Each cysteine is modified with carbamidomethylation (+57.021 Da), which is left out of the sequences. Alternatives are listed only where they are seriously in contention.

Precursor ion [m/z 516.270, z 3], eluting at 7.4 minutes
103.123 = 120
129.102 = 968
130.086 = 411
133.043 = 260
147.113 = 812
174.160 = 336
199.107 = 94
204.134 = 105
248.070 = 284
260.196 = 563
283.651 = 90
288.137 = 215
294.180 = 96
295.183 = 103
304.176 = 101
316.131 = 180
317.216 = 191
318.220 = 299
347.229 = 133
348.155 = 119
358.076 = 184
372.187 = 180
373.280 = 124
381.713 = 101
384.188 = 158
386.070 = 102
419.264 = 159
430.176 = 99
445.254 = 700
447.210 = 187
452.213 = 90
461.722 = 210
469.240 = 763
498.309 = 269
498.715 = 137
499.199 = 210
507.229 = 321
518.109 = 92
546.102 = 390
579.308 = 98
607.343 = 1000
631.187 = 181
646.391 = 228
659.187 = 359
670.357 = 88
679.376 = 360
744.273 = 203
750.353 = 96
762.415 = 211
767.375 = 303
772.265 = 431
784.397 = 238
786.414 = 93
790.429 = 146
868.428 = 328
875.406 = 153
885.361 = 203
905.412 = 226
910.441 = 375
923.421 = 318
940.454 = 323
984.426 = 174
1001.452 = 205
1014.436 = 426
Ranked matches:
1. KNEPPLTCPYSLK (high, 99%)
Calculated mass: 1545.7861 Da
Bonds covered: 9 of 12
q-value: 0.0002
Measured neutral mass: 1545.788 Da
Stretches of unproven order: K1-E3, P9-Y10
Peak assignments: 147.11 (y1), 260.20 (y2), 347.23 (y3), 607.34 (y5), 304.18 (y5^2), 767.38 (y6), 384.19 (y6^2), 868.43 (y7), 372.19 (b3), 469.24 (b4), 283.65 (b5^2), 679.38 (b6), 940.45 (b8), 129.10 (y1-H2O), 130.09 (y1-NH3), 750.35 (y6-NH3), 579.31 (y10-H2O^2), 452.21 (b4-NH3), 762.42 (b7-H2O), 381.71 (b7-H2O^2), 923.42 (b8-NH3), 461.72 (b8-H2O^2), 348.16 (int PYS), 133.04 (imm C(cam))

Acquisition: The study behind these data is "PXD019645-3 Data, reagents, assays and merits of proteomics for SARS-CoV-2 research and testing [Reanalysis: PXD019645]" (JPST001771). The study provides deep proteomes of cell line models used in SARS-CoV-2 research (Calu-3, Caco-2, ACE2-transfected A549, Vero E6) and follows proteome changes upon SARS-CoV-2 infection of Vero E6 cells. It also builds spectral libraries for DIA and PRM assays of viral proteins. The peptides come from proteins digested with trypsin. Which instrument? Orbitrap Fusion Lumos.